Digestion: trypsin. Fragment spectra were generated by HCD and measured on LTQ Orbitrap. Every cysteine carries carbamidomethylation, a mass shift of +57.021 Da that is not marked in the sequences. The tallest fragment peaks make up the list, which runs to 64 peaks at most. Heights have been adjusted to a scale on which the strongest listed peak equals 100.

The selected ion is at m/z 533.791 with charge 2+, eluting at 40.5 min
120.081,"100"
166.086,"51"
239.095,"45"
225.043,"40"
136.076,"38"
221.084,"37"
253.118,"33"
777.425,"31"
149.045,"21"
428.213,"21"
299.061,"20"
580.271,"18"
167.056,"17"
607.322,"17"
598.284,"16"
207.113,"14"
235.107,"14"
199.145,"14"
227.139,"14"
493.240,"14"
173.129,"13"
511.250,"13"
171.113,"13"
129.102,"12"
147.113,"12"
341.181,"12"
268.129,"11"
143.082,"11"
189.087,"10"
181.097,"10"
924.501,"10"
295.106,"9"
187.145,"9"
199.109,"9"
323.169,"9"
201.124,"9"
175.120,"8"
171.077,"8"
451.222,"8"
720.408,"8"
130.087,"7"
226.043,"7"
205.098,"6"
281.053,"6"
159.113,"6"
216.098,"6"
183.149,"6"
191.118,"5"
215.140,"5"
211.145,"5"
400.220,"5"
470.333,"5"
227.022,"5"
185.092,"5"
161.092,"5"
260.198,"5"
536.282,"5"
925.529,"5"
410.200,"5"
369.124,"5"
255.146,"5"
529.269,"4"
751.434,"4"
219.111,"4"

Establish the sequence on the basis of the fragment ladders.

The neutral mass of the precursor (m/z 533.791, 2+) is 1065.567 Da.

y series, C-terminal end first, starting from the mass of water plus a proton (19.018):
y1 147.113: +128.095 = K
y? 536.282: +389.169 = a gap (residues unknown)
y? 607.322: +71.040 = A
y? 720.408: +113.086 = L/I
y? 777.425: +57.017 = G
y? 924.501: +147.076 = F
Remaining mass between the last y ion and MH+: 142.07 = possibly A + A

Reading, N- to C-terminus: (142.07 Da)FGLA(389.169 Da)K (unresolved stretches are given as masses). L is written for L/I.

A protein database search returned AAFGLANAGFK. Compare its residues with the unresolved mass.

AA accounts for the 142.07 gap (calc. 142.074).
NAGF accounts for the 389.169 gap (calc. 389.170).
Its calculated mass is 1065.561 Da, and the precursor gives 1065.567.

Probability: 99%
Peak labels: imm(F) at 120.081, y1-H2O at 129.102, y1-NH3 at 130.087, b2 at 143.082, y1 at 147.113, y5 at 536.282, y6 at 607.322, y7 at 720.408, y8 at 777.425, y9 at 924.501